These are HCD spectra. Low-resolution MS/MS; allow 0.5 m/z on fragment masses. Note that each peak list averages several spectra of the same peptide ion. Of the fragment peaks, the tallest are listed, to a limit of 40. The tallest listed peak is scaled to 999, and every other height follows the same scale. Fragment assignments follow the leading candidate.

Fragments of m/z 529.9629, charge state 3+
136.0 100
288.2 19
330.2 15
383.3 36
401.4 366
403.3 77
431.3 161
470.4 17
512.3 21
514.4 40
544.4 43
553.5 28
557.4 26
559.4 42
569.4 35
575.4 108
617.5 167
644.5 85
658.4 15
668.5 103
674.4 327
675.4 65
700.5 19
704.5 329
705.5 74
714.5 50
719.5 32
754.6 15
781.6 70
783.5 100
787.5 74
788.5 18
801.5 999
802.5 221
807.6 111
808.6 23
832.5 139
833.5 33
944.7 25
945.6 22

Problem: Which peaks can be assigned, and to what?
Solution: 401.4 y3 +LLR, 617.5 y5 +SE, 704.5 y6 +S, 801.5 y7 +P, 575.4 b5, 674.4 b6 +V, 787.5 b7 +I, 383.3 y3-H2O, 512.3 y4-H2O, 783.5 y7-H2O, 557.4 b5-H2O, 675.4 b6 isotope, 705.5 y6 isotope, 788.5 b7 isotope, 802.5 y7 isotope

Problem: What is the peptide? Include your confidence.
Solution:
1. DKPSFVIPSSELLR, 99%

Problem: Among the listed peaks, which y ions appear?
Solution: y3, y5, y6 and y7.

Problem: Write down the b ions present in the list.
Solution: b5, b6 and b7.

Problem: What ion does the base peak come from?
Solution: m/z 801.5 = y7; the last 7 residues (PSSELLR), charge 1+.